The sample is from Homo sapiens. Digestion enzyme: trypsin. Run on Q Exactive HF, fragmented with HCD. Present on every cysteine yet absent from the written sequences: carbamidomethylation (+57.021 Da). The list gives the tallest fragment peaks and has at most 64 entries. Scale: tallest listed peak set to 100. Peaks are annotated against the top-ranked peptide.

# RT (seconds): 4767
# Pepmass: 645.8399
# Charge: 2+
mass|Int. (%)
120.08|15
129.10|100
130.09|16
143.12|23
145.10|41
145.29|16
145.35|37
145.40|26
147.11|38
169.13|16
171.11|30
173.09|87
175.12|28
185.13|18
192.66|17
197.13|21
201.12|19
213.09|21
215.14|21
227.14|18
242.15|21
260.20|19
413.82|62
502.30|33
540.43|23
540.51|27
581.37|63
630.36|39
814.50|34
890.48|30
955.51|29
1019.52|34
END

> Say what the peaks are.
129.10 (y1-H2O) | 130.09 (y1-NH3) | 145.10 (a2) | 147.11 (y1) | 173.09 (b2) | 260.20 (y2) | 502.30 (y4) | 630.36 (y5) | 890.48 (y7) | 1019.52 (y8)

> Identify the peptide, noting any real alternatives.
1) TAVEM[+15.9949]LQNQLK: confident, 99%

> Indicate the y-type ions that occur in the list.
y1, y2, y4, y5, y7 and y8.

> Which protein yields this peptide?
Centromere protein F (CENPF, P49454), residues 2256 to 2266.

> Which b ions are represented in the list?
b2.